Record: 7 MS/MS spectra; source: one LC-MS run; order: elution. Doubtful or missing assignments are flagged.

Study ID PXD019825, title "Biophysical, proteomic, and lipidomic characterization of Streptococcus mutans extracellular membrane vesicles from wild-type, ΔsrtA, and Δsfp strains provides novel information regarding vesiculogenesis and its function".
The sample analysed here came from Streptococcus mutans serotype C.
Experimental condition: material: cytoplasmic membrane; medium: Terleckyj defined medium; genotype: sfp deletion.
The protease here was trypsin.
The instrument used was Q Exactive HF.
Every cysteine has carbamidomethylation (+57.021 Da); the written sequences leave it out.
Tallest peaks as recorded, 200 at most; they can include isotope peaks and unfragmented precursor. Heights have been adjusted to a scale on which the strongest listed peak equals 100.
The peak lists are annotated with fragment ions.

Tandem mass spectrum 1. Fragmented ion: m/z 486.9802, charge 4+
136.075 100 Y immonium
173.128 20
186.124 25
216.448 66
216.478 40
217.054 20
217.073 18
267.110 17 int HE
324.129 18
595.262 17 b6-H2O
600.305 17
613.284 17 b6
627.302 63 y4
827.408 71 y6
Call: GHM(+15.99)VTAYENVSLWHER [0.60]
Observed mass: 1943.892 Da

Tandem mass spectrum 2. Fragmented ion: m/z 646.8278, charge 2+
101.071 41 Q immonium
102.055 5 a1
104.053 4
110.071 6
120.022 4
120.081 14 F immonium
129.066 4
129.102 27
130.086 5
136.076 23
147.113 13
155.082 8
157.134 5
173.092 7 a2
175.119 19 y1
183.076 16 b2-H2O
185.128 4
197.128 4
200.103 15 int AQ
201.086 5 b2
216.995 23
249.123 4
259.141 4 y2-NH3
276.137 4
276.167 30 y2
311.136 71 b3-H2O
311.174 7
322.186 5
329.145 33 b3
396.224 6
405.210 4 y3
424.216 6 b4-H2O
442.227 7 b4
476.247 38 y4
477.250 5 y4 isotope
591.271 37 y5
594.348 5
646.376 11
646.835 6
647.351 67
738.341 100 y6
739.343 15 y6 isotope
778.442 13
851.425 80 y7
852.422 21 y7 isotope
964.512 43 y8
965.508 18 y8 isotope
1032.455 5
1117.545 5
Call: EAQLLFDAETR [0.99]
Chemical formula: C56H89N15O20
Error: +0.2 ppm
Intensity explained: 70%
Observed mass: 1291.641 Da

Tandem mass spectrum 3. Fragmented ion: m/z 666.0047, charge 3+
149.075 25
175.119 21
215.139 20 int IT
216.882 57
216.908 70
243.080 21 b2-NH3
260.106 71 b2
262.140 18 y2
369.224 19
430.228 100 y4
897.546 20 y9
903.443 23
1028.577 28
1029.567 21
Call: MQITQGMDGHGILIAPADK [0.60]
Observed mass: 1994.992 Da

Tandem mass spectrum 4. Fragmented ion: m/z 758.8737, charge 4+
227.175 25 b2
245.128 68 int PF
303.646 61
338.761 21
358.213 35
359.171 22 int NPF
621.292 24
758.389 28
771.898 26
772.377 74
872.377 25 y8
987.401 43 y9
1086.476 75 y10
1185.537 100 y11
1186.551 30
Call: LIQQYENM(+15.99)NLINPFIVVDTNHDNSGK [0.60]
Observed mass: 3031.466 Da

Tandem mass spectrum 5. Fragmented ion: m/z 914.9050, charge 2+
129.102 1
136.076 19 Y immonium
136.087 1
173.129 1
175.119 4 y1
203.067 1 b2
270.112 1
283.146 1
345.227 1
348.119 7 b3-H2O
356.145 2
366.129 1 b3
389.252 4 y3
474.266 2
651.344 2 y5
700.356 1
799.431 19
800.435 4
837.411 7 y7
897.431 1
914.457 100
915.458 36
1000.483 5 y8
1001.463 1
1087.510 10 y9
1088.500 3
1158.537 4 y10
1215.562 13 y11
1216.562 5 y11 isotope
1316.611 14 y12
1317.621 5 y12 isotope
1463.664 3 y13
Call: DSYFTGASYGEFDLTR [0.99]
Chemical formula: C82H113N19O29
Error: +0.2 ppm
Intensity explained: 37%
Observed mass: 1827.795 Da

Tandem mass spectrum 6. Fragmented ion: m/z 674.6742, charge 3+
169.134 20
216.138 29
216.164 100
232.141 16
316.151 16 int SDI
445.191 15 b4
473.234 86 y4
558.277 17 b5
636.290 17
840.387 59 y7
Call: ESDIIISDLPVGFYPNDK [0.90]
Chemical formula: C92H140N20O31
Error: +0.7 ppm
Intensity explained: 52%
Observed mass: 2021.001 Da

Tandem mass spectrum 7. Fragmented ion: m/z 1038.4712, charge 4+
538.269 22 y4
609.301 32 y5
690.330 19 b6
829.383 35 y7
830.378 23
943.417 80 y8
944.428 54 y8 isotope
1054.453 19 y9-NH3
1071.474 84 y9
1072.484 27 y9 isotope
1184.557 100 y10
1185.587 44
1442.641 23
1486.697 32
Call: FAEWGVTDFEMAPQYVSSTDGSFLDSVIQNGYAFTDR [0.60]
Observed mass: 4149.856 Da